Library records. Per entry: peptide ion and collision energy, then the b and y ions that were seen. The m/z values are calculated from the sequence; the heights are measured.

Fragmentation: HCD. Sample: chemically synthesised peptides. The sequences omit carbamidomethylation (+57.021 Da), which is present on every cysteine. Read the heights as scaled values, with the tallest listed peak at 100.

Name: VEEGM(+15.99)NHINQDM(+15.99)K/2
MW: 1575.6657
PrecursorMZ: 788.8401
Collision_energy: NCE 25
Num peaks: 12
229.12 7 b2
294.15 87 y2
409.18 8 y3
610.26 32 y10^2
651.28 62 y5
674.78 100 y11^2
739.31 33 y12^2
764.36 13 y6
926.40 16 b8
1015.46 9 y8
1040.45 10 b9
1283.53 83 b11

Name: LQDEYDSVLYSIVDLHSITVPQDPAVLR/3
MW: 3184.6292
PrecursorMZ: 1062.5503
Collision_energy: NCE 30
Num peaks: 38
175.12 6 y1
242.15 45 b2
288.20 4 y2
357.18 21 b3
387.27 1 y3
448.25 4 y8^2
486.22 14 b4
555.36 100 y5
649.28 4 b5
670.39 3 y6
716.90 7 y13^2
764.31 5 b6
773.44 6 y14^2
798.45 1 y7
830.95 4 y15^2
851.34 2 b7
880.49 5 y16^2
895.50 94 y8
937.03 4 y17^2
950.41 6 b8
980.55 15 y18^2
994.57 10 y9
1062.08 21 y19^2
1063.49 4 b9
1095.62 27 y10
1118.62 27 y20^2
1168.15 7 y21^2
1208.70 10 y11
1211.67 13 y22^2
1269.18 17 y23^2
1295.73 22 y12
1350.72 11 y24^2
1415.24 3 y25^2
1432.79 13 y13
1472.75 16 y26^2
1545.87 5 y14
1660.90 5 y15
1759.97 3 y16

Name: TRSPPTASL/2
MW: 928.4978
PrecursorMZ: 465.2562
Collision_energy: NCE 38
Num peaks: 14
132.10 92 y1
219.13 100 y2
221.62 15 b4^2
258.16 32 b2
270.15 5 b5^2
320.67 4 b6^2
345.19 55 b3
356.19 5 b7^2
442.24 8 b4
488.27 2 y5
539.29 2 b5
640.34 67 b6
711.38 71 b7
798.41 22 b8

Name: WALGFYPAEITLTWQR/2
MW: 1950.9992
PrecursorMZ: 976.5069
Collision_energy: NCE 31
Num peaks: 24
175.12 10 y1
258.12 89 b2
303.18 7 y2
371.21 12 b3
428.23 11 b4
489.26 12 y3
575.30 12 b5
590.30 11 y4
607.83 10 y10^2
689.36 5 y11^2
703.39 5 y5
738.36 9 b6
804.44 13 y6
835.41 1 b7
847.95 1 y14^2
917.52 10 y7
1035.49 1 b9
1046.56 6 y8
1117.60 7 y9
1214.65 100 y10
1377.72 22 y11
1524.78 4 y12
1581.81 6 y13
1694.89 1 y14

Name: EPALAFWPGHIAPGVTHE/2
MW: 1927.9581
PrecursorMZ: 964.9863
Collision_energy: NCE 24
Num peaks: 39
148.06 1 y1
227.10 2 b2
285.12 19 y2
298.14 5 b3
386.17 24 y3
411.22 9 b4
482.26 22 b5
485.24 1 y4
542.26 2 y5
557.79 4 y11^2
629.33 29 b6
639.31 70 y6
650.83 9 y12^2
710.35 24 y7
724.36 10 y13^2
759.88 12 y14^2
772.41 1 b15^2
815.41 46 b7
816.42 18 y15^2
822.93 2 b16^2
823.43 9 y8
851.94 10 y16^2
891.46 17 b17^2
900.47 22 y17^2
912.46 2 b8
960.49 7 y9
969.48 2 b9
1017.51 7 y10
1106.54 4 b10
1114.56 100 y11
1219.63 12 b11
1290.66 24 b12
1300.64 25 y12
1387.72 1 b13
1447.71 17 y13
1518.75 10 y14
1543.81 6 b15
1631.83 1 y15
1644.85 4 b16

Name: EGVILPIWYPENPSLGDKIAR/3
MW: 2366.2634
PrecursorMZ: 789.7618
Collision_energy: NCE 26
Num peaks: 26
175.12 2 y1
187.07 4 b2
286.14 15 b3
399.22 16 b4
478.78 1 y9^2
487.34 1 y4
512.31 8 b5
535.80 1 y10^2
609.36 1 b6
648.85 17 y12^2
659.38 2 y6
722.44 1 b7
730.38 13 y13^2
823.42 15 y14^2
879.96 5 y15^2
928.49 100 y16^2
956.55 6 y9
985.03 18 y17^2
1041.57 5 y18^2
1070.60 2 y10
1071.59 1 b9
1199.64 1 y11
1296.69 19 y12
1297.68 8 b11
1459.75 4 y13
1645.83 1 y14

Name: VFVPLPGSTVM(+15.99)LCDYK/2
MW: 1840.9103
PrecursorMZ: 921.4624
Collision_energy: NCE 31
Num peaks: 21
147.11 5 y1
247.14 91 b2
310.18 19 y2
346.21 12 b3
425.20 1 y3
443.27 6 b4
556.35 1 b5
585.23 6 y4
643.79 100 y11^2
698.32 8 y5
700.33 6 y12^2
748.86 7 y13^2
798.39 3 y14^2
845.35 10 y6
944.42 5 y7
1045.47 7 y8
1132.50 4 y9
1189.52 9 y10
1286.58 57 y11
1399.66 4 y12
1496.71 18 y13

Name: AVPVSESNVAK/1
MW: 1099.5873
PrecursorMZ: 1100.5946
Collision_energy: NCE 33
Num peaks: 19
147.11 2 y1
171.11 2 b2
218.15 9 y2
268.17 10 b3
317.22 4 y3
367.23 4 b4
431.26 16 y4
454.27 2 b5
518.29 36 y5
583.31 4 b6
647.34 13 y6
670.34 6 b7
734.37 35 y7
784.38 30 b8
833.44 3 y8
883.45 18 b9
930.49 100 y9
954.49 5 b10
1029.56 2 y10

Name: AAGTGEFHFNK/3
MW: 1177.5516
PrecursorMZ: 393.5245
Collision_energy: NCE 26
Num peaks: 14
131.08 17 y2^2
143.08 51 b2
147.11 23 y1
200.10 4 b3
261.16 18 y2
346.68 8 y5^2
408.22 24 y3
439.71 39 y7^2
490.24 37 y8^2
518.75 100 y9^2
554.26 36 y10^2
692.35 22 y5
821.39 6 y6
878.42 43 y7

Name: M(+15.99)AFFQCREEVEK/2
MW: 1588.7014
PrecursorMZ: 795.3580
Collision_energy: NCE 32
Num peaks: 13
147.11 100 y1
219.08 81 b2
276.16 48 y2
366.15 86 b3
375.22 31 y3
686.32 34 y10^2
721.84 23 y11^2
789.41 17 y6
949.44 38 y7
1077.50 32 y8
1215.49 40 b9
1224.57 90 y9
1371.64 39 y10

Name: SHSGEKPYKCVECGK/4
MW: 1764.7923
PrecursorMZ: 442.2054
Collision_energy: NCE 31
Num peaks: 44
147.11 11 y1
182.59 1 y3^2
204.13 20 y2
225.10 100 b2
247.11 1 y4^2
296.14 2 b8^3
296.64 1 y5^2
312.13 15 b3
313.65 2 b6^2
362.17 4 b7^2
364.16 43 y3
369.15 12 b4
376.66 7 y6^2
380.84 55 y9^3
392.18 6 b10^3
423.54 3 y10^3
425.20 1 b11^3
440.70 16 y7^2
443.71 3 b8^2
468.22 2 b12^3
485.56 4 y12^3
493.21 39 y4
498.19 32 b5
507.75 5 b9^2
514.57 36 y13^3
521.56 1 b13^3
522.24 25 y8^2
540.57 1 b14^3
560.26 9 y14^3
570.76 96 y9^2
587.77 4 b10^2
592.28 22 y5
626.29 9 b6
634.81 5 y10^2
637.30 2 b11^2
699.33 1 y11^2
701.82 2 b12^2
727.84 3 y12^2
752.31 29 y6
771.36 1 y13^2
880.40 16 y7
886.41 1 b8
1043.46 6 y8
1140.52 2 y9

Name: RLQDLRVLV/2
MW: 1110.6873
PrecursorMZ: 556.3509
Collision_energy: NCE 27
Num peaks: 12
118.09 1 y1
231.17 3 y2
270.19 1 b2
391.74 8 b6^2
398.25 1 b3
441.27 4 b7^2
486.34 1 y4
497.81 14 b8^2
513.28 100 b4
599.42 97 y5
626.36 1 b5
955.59 4 y8

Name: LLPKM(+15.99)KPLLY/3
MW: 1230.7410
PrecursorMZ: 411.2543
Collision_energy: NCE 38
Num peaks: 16
182.08 100 y1
227.18 18 b2
295.17 22 y2
324.23 29 b3
364.23 2 b6^2
412.76 36 b7^2
452.32 12 b4
454.77 7 y7^2
503.29 13 y8^2
505.30 16 y4
599.36 7 b5
633.40 10 y5
727.45 18 b6
780.43 6 y6
824.51 23 b7
908.53 7 y7

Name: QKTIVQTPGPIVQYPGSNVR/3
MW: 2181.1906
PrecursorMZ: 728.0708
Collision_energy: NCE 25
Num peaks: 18
175.12 8 y1
315.17 23 y6^2
396.70 8 y7^2
532.28 7 y5
570.36 5 b5
582.34 10 b11^2
615.34 9 y11^2
629.34 100 y6
643.85 8 y12^2
692.37 39 y13^2
695.91 8 b13^2
698.42 5 b6
742.90 8 y14^2
777.44 10 b14^2
792.40 41 y7
799.47 10 b7
920.46 38 y8
1019.53 17 y9